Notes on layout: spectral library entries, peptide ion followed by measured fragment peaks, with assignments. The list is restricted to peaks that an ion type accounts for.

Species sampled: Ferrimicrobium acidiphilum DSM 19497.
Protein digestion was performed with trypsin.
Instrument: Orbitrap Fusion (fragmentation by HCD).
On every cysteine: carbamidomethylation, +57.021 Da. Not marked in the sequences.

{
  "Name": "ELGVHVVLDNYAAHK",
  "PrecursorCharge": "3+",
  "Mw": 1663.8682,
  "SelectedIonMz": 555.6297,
  "peak_mz": [147.113, 215.139, 225.123, 229.120, 237.135, 243.135, 266.163, 280.140, 284.171, 294.156, 352.181, 355.210, 358.708, 393.228, 409.695, 426.248, 518.276, 536.285, 549.629, 589.313, 617.340, 633.836, 635.352, 703.359, 711.880, 716.411, 768.414, 768.920, 801.360, 818.381, 829.499, 914.436, 931.467, 944.524, 962.532, 1030.534, 1058.564, 1076.573, 1077.585],
  "height": [16, 67, 10, 10, 8, 8, 10, 12, 18, 8, 27, 21, 13, 11, 13, 76, 28, 8, 88, 49, 50, 32, 13, 57, 78, 100, 13, 18, 28, 61, 26, 11, 37, 46, 13, 36, 42, 15, 16],
  "ion": ["y1", "a2", "b2-18", "internal LD", "internal VH", "b2", "y2-18", "internal AAH", "y2", "internal GVH", "y6(2+)", "y3", "b7-18(2+)", "internal GVHV", "y7(2+)", "y4", "b5-18", "b5", "precursor-18(3+)", "y5", "b6-18", "y11(2+)", "b6", "y6", "y13(2+)", "b7-18", "y14(2+)", "y14(2+)+i", "y7-17", "y7", "b8-18", "y8-17", "y8", "b9-18", "b9", "y9", "b10-18", "b10", "b10+i"]
}
How sure: 0.99